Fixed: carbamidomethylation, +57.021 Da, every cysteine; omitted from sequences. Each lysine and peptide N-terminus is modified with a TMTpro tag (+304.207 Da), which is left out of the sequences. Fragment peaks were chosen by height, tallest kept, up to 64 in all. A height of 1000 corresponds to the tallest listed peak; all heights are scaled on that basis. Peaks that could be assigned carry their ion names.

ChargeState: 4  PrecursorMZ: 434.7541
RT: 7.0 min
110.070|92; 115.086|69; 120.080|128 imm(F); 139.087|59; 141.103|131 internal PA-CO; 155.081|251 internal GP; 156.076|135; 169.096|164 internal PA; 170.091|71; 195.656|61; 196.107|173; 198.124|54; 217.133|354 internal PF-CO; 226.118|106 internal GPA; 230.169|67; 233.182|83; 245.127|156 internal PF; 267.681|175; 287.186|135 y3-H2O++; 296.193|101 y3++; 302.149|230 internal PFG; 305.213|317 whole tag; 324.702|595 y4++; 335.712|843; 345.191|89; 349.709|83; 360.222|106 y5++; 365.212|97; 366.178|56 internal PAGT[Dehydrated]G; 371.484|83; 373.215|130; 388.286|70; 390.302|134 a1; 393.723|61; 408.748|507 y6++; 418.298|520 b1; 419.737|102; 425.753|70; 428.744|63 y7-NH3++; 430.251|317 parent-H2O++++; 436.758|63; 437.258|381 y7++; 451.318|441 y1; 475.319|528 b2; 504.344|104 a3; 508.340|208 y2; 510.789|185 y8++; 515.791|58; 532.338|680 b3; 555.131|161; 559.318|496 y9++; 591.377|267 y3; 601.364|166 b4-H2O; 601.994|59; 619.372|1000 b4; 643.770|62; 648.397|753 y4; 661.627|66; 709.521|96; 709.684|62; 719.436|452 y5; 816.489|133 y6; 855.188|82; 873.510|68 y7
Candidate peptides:
  LGGSPFGPAGT[Dehydrated]GK: high
Chemical formula: C67[13C]14H128N16[15N]4O21
Calculated mass: 1734.9914 Da
Explained intensity: 75%
Bonds covered: 12 of 12
From protein: Cytoplasmic dynein 1 heavy chain 1 (DYNC1H1, Q14204)
Position in protein: 1900-1912
Residues whose order the peaks leave open: none

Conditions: Organism: Homo sapiens. Conditions of this sample: run type: fraction series; material: spinal cord tissue; extract: high-pH reversed-phase peptide fraction; fraction: 25. Enzyme used for proteolysis: trypsin. Mass spectrometer: Orbitrap Astral. Fragmentation method: HCD.